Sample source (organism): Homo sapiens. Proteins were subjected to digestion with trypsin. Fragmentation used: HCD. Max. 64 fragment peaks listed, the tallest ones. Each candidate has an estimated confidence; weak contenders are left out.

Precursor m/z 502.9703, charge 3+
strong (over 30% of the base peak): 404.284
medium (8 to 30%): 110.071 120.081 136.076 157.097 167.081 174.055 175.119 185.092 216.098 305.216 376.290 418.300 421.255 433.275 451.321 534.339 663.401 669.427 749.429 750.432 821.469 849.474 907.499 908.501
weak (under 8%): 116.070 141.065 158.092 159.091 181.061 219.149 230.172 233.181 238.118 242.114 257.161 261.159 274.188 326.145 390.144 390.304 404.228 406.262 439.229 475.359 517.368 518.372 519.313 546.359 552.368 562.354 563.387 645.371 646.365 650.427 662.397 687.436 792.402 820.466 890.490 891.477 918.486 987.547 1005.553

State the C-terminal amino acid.
Arginine, written R.

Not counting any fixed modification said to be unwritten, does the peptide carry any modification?
Yes, the peptide bears a TMTpro tag on the N-terminus.

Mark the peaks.
175.119 → y1
274.188 → y2
421.255 → y3
534.339 → y4
662.397 → y5
749.429 → y6
820.466 → y7
907.499 → y8
404.284 → b1
687.436 → b4
158.092 → y1-17
257.161 → y2-17
404.228 → y3-17
645.371 → y5-17
669.427 → b4-18
376.290 → a1
475.359 → a2
157.097 → internal-PS-28
167.081 → internal-PS-18
185.092 → internal-PS
216.098 → internal-SQ
261.159 → internal-LF
120.081 → F immonium
305.216 → tag ion

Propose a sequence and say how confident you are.
  (+304.21)-VVPSASQLFVR - almost certain

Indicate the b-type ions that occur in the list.
b1 and b4.

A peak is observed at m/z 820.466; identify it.
The peak at m/z 820.466 is assigned to y7, which represents the last 7 residues (ASQLFVR), charge 1+.

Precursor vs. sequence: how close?
Calculated m/z: 502.9703; error: 0.0 ppm.